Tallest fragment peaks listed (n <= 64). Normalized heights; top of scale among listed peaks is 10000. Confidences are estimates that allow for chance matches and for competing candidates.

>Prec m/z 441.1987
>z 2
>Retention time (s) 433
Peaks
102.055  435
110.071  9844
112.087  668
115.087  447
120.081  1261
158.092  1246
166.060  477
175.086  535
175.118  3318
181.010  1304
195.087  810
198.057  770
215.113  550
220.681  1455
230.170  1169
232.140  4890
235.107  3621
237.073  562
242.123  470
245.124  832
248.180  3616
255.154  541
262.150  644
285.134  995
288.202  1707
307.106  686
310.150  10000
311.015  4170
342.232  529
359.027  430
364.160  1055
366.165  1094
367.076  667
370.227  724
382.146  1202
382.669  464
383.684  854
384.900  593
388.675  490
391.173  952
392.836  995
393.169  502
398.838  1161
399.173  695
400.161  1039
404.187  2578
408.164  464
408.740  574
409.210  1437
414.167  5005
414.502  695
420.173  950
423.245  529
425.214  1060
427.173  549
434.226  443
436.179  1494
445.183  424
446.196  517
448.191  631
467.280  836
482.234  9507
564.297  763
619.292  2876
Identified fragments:
mz,ion
110.071,H immonium
112.087,R-NH3 immonium
120.081,F immonium
158.092,y1-NH3+
175.118,y1+
195.087,int HG
235.107,a2+
245.124,y2-NH3+
262.150,y2+
285.134,int FH
310.150,y5++
382.146,b3-H2O+
383.684,y6++
400.161,b3+
425.214,y3+
445.183,int HGYS
482.234,y4+
619.292,y5+
Call: DFHGYSR
Confidence in the match: very strong, 99%
Lower-ranked matches: none in contention
Elemental formula: C39H52N12O12
Error: +0.1 ppm
Explained intensity: 49%
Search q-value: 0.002
Source protein: FprA family A-type flavoprotein (DQK91_13865, A0A6P1ZEH7)
Location: 22-28
Precursor neutral mass: 880.383 Da

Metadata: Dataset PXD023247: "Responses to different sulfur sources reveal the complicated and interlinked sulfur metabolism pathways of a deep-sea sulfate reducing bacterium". Sample organism: Oceanidesulfovibrio marinus. Conditions of this sample: run type: fraction series; strain: CS1; material: cells. Peptides were produced with trypsin as the protease. Fragmentation by HCD; spectra measured on Q Exactive Plus.